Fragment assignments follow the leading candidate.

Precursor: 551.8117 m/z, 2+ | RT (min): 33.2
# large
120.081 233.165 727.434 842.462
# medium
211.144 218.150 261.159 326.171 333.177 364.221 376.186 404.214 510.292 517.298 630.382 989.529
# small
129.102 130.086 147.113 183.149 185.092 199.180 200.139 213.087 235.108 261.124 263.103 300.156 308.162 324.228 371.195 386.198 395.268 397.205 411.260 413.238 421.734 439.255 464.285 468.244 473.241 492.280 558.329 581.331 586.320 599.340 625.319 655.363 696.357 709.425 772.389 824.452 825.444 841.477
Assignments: 120.081 [immonium F] | 129.102 [y(1)-H2O] | 130.086 [y(1)-NH3] | 147.113 [y(1)] | 183.149 [int. PL-CO] | 185.092 [int. DP-CO] | 200.139 [y(2)-H2O] | 211.144 [int. PL] | 213.087 [int. DP] | 218.150 [y(2)] | 233.165 [a(2)] | 235.108 [int. FD-CO] | 261.159 [b(2)] | 263.103 [int. FD] | 300.156 [int. IAD] | 324.228 [int. PLI] | 326.171 [int. DPL] | 333.177 [y(3)] | 364.221 [y(7)^2] | 371.195 [int. IADA] | 376.186 [b(3)] | 395.268 [int. PLIA] | 404.214 [y(4)] | 413.238 [int. LIAD] | 421.734 [y(8)^2] | 439.255 [int. DPLI] | 473.241 [b(4)] | 510.292 [int. PLIAD] | 517.298 [y(5)] | 558.329 [a(5)] | 581.331 [int. PLIADA] | 586.320 [b(5)] | 630.382 [y(6)] | 709.425 [y(7)-H2O] | 727.434 [y(7)] | 824.452 [y(8)-H2O] | 842.462 [y(8)] | 989.529 [y(9)]
Proposed peptide: LFDPLIADAK
Posterior probability: 99%
Competing matches: nothing close
Modifications: none
Elemental formula: C52H83N11O15
Calculated monoisotopic mass: 1101.6070 Da
Precursor mass error: +1.7 ppm
Measured neutral mass: 1101.609 Da
Residues whose order the peaks leave open: none

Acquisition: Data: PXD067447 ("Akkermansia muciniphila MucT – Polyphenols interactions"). This one is from Akkermansia muciniphila ATCC BAA-835. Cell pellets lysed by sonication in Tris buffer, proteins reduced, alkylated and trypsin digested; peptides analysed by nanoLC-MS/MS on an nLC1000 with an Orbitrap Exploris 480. Conditions of this sample: strain: MucT (ATCC BAA-835); material: cells; medium: basal medium; treatment: vehicle control; time: 12 h. The protease here was trypsin. Instrument and fragmentation method: Orbitrap Exploris 480, HCD.